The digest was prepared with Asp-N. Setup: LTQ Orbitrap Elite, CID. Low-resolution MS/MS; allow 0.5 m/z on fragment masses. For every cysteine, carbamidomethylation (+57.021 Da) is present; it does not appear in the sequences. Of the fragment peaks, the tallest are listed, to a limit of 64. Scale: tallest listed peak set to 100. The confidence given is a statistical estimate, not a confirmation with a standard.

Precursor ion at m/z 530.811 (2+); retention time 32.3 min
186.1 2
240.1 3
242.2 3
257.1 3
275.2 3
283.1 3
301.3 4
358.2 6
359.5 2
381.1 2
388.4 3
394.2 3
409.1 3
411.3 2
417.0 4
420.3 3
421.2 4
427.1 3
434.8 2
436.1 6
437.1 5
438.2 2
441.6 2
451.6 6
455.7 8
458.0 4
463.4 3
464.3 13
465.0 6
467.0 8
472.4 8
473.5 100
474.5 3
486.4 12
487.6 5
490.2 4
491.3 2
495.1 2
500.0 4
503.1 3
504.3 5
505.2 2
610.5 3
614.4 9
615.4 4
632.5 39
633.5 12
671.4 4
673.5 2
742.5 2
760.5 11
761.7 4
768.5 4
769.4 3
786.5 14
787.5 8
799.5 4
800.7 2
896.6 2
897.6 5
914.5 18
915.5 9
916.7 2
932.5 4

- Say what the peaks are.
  {"275.2": "y2 +KK", "388.4": "y3 +L", "632.5": "y5 +PF", "760.5": "y6 +K", "473.5": "y8^2+ +GQ", "301.3": "b3 +DGQ", "673.5": "b6 +KPF", "786.5": "b7 +L", "914.5": "b8 +K", "614.4": "y5-H2O", "283.1": "b3-H2O", "411.3": "b4-H2O", "768.5": "b7-H2O", "896.6": "b8-H2O", "897.6": "b8-NH3", "633.5": "y5 13C", "787.5": "b7 13C", "915.5": "b8 13C"}

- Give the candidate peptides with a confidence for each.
  DGQKPFLKK (almost certain, 99%)

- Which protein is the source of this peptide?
  NAD-dependent malic enzyme (mae2, P40375), residues 353 to 361; the same sequence is also encoded elsewhere (other genes: 1).

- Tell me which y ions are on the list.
  y2, y3, y5, y6 and y8.